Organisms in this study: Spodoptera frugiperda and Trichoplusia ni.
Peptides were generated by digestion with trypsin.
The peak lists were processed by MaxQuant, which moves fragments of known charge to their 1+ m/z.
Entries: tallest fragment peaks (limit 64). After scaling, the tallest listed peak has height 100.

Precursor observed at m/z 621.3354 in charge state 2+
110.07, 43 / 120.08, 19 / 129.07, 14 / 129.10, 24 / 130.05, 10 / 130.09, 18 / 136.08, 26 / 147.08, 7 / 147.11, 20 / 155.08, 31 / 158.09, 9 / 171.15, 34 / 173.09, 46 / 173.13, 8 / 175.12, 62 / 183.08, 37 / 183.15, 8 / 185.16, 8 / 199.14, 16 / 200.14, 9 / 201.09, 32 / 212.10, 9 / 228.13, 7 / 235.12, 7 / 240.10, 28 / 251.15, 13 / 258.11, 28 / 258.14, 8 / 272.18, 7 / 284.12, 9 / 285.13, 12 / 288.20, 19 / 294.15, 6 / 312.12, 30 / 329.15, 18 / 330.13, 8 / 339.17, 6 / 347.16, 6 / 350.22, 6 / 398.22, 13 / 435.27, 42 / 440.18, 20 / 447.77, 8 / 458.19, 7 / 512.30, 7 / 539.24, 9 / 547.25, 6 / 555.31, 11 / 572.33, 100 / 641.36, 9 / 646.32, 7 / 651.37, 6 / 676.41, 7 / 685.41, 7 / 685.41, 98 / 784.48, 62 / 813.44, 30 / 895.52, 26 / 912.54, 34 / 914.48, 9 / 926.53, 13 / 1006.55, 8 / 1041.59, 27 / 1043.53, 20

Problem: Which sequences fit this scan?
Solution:
1. EAEQVLHFLR - almost certain

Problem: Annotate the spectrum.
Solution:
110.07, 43 imm H / 120.08, 19 imm F / 129.07, 14 n/a / 129.10, 24 n/a / 130.05, 10 n/a / 130.09, 18 n/a / 136.08, 26 n/a / 147.08, 7 n/a / 147.11, 20 n/a / 155.08, 31 n/a / 158.09, 9 y(1)-NH3 / 171.15, 34 n/a / 173.09, 46 a(2) / 173.13, 8 n/a / 175.12, 62 y(1) / 183.08, 37 b(2)-H2O / 183.15, 8 n/a / 185.16, 8 n/a / 199.14, 16 n/a / 200.14, 9 internal QV-CO / 201.09, 32 b(2) / 212.10, 9 n/a / 228.13, 7 internal QV / 235.12, 7 n/a / 240.10, 28 internal EQ-H2O / 251.15, 13 internal LH / 258.11, 28 internal EQ / 258.14, 8 n/a / 272.18, 7 n/a / 284.12, 9 n/a / 285.13, 12 internal HF / 288.20, 19 y(2) / 294.15, 6 n/a / 312.12, 30 b(3)-H2O / 329.15, 18 internal AEQ / 330.13, 8 b(3) / 339.17, 6 n/a / 347.16, 6 n/a / 350.22, 6 internal VLH / 398.22, 13 internal LHF / 435.27, 42 y(3) / 440.18, 20 b(4)-H2O / 447.77, 8 n/a / 458.19, 7 b(4) / 512.30, 7 n/a / 539.24, 9 b(5)-H2O / 547.25, 6 n/a / 555.31, 11 y(4)-NH3 / 572.33, 100 y(4) / 641.36, 9 n/a / 646.32, 7 n/a / 651.37, 6 n/a / 676.41, 7 n/a / 685.41, 7 n/a / 685.41, 98 y(5) / 784.48, 62 y(6) / 813.44, 30 n/a / 895.52, 26 y(7)-NH3 / 912.54, 34 y(7) / 914.48, 9 n/a / 926.53, 13 n/a / 1006.55, 8 n/a / 1041.59, 27 y(8) / 1043.53, 20 n/a

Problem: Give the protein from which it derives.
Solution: Rab3 GTPase-activating protein catalytic subunit (LOC118273014, A0A9R0D9T9, Spodoptera frugiperda), residues 672 to 681; the same sequence is also encoded elsewhere (other genes: 2).

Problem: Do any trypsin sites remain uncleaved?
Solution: Zero missed sites.